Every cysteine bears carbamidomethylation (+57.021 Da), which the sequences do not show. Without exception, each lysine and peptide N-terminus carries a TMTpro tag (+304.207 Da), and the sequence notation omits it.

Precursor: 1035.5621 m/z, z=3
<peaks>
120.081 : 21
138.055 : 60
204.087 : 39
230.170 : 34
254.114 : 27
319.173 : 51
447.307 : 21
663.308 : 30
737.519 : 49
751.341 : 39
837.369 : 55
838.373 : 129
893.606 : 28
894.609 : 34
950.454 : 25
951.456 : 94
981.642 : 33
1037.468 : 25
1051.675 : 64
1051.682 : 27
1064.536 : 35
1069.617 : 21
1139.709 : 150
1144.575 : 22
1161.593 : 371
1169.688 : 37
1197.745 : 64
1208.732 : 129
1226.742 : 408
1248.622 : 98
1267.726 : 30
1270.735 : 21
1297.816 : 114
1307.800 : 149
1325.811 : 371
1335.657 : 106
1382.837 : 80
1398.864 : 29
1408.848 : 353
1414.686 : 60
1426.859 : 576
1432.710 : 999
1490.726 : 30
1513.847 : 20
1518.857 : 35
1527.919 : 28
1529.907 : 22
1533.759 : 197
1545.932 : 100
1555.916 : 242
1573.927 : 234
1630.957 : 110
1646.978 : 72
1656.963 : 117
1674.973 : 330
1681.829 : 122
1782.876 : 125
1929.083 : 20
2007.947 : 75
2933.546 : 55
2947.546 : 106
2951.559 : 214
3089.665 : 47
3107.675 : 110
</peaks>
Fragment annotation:
  319.173 y3 +GSR
  663.308 y6 +SQE
  837.369 y8 +SS
  950.454 y9 +L
  737.519 b1 +K
  893.606 b3 +GV
  447.307 b3++
  1051.675 b5 +SA
  1414.686 y14-NH3
  120.081 Imm-F
Interpretation: KGVSASSVTFTPSSPLLSSSQEGSR - 90%
Error: -0.1 ppm; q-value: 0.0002; Protein match: ARF GTPase-activating protein GIT1 (Git1, Q9Z272); Protein positions: 567-591; Species: Rattus norvegicus; Measured neutral mass: 3103.664 Da; Order taken from the database: G2-V3, S4-A5, S6-L16, S20-E22, G23-R25

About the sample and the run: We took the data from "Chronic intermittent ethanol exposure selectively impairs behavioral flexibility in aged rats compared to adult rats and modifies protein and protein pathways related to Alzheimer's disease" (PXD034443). The specimen is from Rattus norvegicus. Protease: trypsin. Measured on Q Exactive HF.